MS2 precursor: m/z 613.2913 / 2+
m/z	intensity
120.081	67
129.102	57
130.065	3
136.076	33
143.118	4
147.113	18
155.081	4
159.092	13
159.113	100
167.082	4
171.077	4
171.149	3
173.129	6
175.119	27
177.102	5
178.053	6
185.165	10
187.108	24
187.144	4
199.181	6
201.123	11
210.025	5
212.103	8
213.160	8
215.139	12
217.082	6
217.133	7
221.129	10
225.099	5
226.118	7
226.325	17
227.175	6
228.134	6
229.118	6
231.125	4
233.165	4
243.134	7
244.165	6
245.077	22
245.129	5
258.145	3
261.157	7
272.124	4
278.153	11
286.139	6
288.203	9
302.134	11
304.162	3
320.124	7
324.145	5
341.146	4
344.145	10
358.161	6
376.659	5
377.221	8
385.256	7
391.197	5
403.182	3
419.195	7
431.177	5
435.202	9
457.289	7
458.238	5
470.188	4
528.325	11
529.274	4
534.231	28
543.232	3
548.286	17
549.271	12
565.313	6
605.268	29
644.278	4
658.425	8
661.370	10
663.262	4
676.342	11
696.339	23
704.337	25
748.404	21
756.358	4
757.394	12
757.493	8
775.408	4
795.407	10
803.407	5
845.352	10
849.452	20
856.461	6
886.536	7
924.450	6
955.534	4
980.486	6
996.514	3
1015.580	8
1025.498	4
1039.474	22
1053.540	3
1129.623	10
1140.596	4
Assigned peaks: 147.113 is y_1+ +K, 278.153 is y_2+ +M, 377.221 is y_3+ +V, 549.271 is y_5+ +GD, 696.339 is y_6+ +F, 795.407 is y_7+ +V, 924.450 is y_8+ +E, 1039.474 is y_9+ +D, 187.108 is b_2+ +SV, 302.134 is b_3+ +D, 431.177 is b_4+ +E, 129.102 is y_1-H2O+, 159.113 is a_2+, 403.182 is a_4+, 272.124 is internal-GDV, 320.124 is internal-FGD, 344.145 is internal-VDE, 419.195 is internal-VFGD, 120.081 is Imm-F
Sequence: SVDEVFGDVMK 99%
PTMs: none
Theoretical neutral mass: 1224.5696 Da
Precursor mass error: -1.3 ppm
Explained intensity: 37%
Bonds covered: 8 of 10
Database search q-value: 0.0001
Species: Rattus norvegicus
Residues the ladder does not order: S1-V2, G7-D8

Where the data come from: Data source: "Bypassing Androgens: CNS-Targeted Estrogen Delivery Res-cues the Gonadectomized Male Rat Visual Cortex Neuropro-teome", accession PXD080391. Species sampled: Rattus norvegicus. The sample: strain: Brown Norway; material: visual cortex. The proteins underwent trypsin digestion. MS/MS acquired on Orbitrap Exploris 480.